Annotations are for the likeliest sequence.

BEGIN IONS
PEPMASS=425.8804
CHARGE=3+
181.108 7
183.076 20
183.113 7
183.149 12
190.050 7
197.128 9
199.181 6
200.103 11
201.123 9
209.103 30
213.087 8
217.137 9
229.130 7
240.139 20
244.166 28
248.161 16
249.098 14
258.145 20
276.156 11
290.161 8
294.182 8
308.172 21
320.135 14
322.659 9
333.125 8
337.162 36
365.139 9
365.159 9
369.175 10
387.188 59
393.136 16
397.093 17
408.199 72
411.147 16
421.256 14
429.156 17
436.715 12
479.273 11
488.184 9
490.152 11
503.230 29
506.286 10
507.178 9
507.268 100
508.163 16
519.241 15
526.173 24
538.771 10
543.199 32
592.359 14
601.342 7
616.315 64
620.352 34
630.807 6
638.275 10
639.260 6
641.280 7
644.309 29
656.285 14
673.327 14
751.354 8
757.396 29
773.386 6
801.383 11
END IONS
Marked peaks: 181.108 is internal HA-CO; 183.076 is b2-NH3; 200.103 is b2; 209.103 is internal HA; 258.145 is y2-H2O; 276.156 is y2; 308.172 is internal HAV; 320.135 is b3-NH3; 337.162 is b3; 387.188 is y3-NH3; 397.093 is internal D[Cation:Al]QE; 408.199 is b4; 421.256 is internal HAVI; 436.715 is b8²⁺; 479.273 is a5; 507.268 is b5; 526.173 is y4-NH3; 538.771 is y9²⁺; 543.199 is y4; 592.359 is a6; 620.352 is b6; 638.275 is y5-H2O; 639.260 is y5-NH3; 656.285 is y5; 751.354 is y6-H2O
Candidate sequences:
1. AQHAVILDQEK and an aluminium ion in place of three protons (+23.958 Da), position not fixed by the fragments, probability 90%
Observed mass: 1274.619 Da

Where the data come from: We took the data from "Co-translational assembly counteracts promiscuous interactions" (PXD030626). Taxon: Saccharomyces cerevisiae. The sample was digested using trypsin. For these measurements the instrument was Orbitrap Fusion Lumos. These are deconvoluted peaks, so an ion of higher charge, the precursor included, can appear at its 1+ m/z.